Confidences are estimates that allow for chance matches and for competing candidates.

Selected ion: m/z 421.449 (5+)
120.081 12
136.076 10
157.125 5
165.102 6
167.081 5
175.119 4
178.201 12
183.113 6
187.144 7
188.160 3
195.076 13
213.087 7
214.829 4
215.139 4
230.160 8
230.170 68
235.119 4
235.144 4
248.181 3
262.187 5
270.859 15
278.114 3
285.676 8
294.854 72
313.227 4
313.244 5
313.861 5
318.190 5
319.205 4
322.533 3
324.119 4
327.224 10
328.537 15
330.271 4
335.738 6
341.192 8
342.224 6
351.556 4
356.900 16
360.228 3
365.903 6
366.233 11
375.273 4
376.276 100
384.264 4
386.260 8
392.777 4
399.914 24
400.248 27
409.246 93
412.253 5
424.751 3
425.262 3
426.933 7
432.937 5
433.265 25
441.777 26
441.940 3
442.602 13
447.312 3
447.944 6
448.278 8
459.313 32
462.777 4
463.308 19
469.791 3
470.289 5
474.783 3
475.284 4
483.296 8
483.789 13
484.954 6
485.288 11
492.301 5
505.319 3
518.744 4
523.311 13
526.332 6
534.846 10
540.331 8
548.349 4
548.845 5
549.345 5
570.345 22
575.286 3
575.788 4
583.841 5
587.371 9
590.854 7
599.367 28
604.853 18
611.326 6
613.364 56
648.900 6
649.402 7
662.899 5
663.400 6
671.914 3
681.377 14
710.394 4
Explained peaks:
376.276  y1
523.311  y2
335.738  b3++
384.264  b4++
441.777  b5++
294.854  b5+++
492.301  b6++
328.537  b6+++
548.845  b7++
366.233  b7+++
613.364  b8++
409.246  b8+++
662.899  b9++
484.954  b10+++
459.313  y2-CH4SO
587.371  y3-CH4SO
327.224  b3-NH3++
433.265  b5-NH3++
483.296  b6-H2O++
483.789  b6-NH3++
540.331  b7-NH3++
604.853  b8-NH3++
187.144  internal-TI-CO
213.087  internal-PD
215.139  internal-TI
570.345  internal-K(tmt)PD
230.170  cleaved tag
549.345  b7++ isotope
663.400  b9++ isotope
Candidates, best first:
  RRK(tmt)PDTIEVQQM(ox)K(tmt) - confident
Chemical formula: C84[13C]8H161N25[15N]2O26S
Calculated mass: 2102.2036 Da
Matched intensity: 57%
Bond coverage: 10 of 12
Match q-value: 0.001
Neutral mass: 2102.209 Da

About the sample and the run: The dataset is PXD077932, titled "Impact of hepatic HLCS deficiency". In terms of species, the sample is from Mus musculus. Conditions of this sample: run type: fraction series; material: liver; genotype: Hlcs floxed; time: 24 h fasted; tmt mix: eGFP-injected control and iCre-injected Hlcs liver knockout; fraction: 15. Protease used: trypsin. The fragmentation method was HCD, and the measurements were made on Orbitrap Fusion Lumos.